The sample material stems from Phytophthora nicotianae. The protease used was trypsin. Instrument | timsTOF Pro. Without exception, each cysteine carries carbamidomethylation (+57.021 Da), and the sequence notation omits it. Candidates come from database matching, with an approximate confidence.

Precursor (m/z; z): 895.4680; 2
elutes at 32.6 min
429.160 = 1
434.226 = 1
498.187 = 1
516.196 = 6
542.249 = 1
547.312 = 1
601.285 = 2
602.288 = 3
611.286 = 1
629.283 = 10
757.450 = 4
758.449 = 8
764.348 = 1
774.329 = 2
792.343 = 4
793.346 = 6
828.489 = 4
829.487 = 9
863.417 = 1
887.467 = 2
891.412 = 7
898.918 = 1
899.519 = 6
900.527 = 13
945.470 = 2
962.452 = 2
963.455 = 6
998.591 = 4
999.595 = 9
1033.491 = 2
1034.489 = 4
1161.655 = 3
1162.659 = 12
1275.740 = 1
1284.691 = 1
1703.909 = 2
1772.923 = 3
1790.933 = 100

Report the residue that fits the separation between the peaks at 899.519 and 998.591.
The gap amounts to 99.072; the matching residue is valine (V) at residue mass 99.068.

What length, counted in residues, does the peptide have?
17 residues.

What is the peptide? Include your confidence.
SPESDIYVAAPIIEASK, 99%

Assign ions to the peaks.
internal PESD (429.160), y4 (434.226), b5-H2O (498.187), b5 (516.196), internal PESDI (542.249), y5 (547.312), a6 (601.285), b6 (629.283), y7 (757.450), a7 (764.348), b7-H2O (774.329), b7 (792.343), y8 (828.489), a8 (863.417), b8 (891.412), y9 (899.519), b9 (962.452), y10 (998.591), b10 (1033.491), y11 (1161.655)

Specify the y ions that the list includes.
y4, y5, y7, y8, y9, y10 and y11.